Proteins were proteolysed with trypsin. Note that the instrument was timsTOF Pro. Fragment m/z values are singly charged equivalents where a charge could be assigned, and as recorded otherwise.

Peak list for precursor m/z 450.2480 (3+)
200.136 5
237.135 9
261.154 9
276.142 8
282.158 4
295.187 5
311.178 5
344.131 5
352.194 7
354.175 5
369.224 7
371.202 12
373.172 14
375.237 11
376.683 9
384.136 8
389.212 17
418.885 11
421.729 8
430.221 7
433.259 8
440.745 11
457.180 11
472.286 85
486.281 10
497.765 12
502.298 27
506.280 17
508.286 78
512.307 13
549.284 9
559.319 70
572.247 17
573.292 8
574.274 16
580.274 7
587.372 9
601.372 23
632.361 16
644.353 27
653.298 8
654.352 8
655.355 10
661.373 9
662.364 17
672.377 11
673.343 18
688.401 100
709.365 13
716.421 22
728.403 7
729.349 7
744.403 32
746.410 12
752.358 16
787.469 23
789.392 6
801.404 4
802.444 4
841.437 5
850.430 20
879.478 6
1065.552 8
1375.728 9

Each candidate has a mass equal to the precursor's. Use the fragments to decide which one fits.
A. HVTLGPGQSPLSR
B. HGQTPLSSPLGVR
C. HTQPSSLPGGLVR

Answer A: HVTLGPGQSPLSR.

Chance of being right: 99%
Marked peaks:
y3: 375.237
y4: 472.286
y5: 559.319
y7: 744.403
y8: 841.437
y10^2: 506.280
b2: 237.135
b5: 508.286
b7: 662.364
y10-17^2: 497.765
b4-18: 433.259
b7-18: 644.353
b9-18^2: 430.221